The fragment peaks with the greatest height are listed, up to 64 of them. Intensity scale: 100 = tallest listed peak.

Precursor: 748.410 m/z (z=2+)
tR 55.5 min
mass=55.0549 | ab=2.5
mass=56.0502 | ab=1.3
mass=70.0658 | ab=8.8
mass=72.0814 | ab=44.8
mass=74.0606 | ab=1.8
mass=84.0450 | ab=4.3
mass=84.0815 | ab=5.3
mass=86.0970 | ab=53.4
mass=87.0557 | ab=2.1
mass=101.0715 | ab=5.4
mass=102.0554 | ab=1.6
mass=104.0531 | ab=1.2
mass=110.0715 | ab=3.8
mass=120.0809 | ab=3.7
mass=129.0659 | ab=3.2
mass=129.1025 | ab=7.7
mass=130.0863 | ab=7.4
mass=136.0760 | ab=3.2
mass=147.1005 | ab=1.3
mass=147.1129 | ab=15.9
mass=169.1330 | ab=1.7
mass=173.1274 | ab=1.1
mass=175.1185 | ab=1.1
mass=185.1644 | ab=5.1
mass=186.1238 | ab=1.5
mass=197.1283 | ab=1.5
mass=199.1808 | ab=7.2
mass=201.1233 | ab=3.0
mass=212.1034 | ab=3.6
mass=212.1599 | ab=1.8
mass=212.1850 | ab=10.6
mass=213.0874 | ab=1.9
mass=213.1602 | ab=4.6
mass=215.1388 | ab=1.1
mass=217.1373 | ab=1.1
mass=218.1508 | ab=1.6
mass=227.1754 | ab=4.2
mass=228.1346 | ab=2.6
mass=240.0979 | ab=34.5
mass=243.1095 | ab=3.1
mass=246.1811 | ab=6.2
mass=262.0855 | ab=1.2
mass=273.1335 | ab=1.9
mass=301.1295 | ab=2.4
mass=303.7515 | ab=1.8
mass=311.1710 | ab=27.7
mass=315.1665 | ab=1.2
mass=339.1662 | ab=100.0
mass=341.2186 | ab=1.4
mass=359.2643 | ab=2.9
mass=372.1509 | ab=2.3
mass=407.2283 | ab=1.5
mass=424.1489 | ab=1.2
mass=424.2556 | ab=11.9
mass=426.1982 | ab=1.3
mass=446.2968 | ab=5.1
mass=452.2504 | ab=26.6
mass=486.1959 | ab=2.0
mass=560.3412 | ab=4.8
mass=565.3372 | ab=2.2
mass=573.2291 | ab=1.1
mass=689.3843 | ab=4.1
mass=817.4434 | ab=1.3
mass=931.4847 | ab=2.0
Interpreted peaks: 72.08 [Imm-V], 84.05 [a1], 84.08 [Imm-K-17], 86.10 [Imm-L/I], 87.06 [Imm-N], 101.07 [Imm-Q], 102.06 [Imm-E], 129.10 [y1-18], 130.09 [y1-17], 147.11 [y1], 173.13 [int. SL-28], 185.16 [int. VL-28], 199.18 [int. LL-28], 201.12 [int. SL], 212.10 [a2], 213.16 [int. VL], 227.18 [int. LL], 228.13 [int. QV], 240.10 [b2], 243.11 [int. NQ], 246.18 [y2], 311.17 [a3], 315.17 [int. NSL], 339.17 [b3], 341.22 [int. QVL], 359.26 [y3], 372.15 [int. NQE], 424.26 [a4], 446.30 [y4], 452.25 [b4], 486.20 [int. NQEN], 560.34 [y5], 565.34 [b5], 689.38 [y6], 817.44 [y7], 931.48 [y8]
Peptide call: (-17.03)-QQVLLNQENSLVK [very high, 99%]
Modified residues: cyclisation to pyroglutamate on the N-terminus; Theoretical neutral mass: 1494.8042 Da; Matched intensity: 86%; Backbone bonds with an ion: 11 of 12; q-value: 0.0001; Protein: Dihydroorotase (pyrC, A0ABM9MYW4); Protein's organism: Fructobacillus tropaeoli; Precursor neutral mass: 1494.805 Da

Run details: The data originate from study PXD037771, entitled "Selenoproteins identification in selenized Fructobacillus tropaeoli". This one is from Fructobacillus tropaeoli. Sample details: strain: CRL 2034; material: cell-free extract; medium: MRSf; time: 24 h growth; extract: size-exclusion chromatography selenium peak fraction, trypsin digest. Enzymatic digestion was performed using trypsin. Precursors were fragmented using HCD; instrument: Q Exactive HF.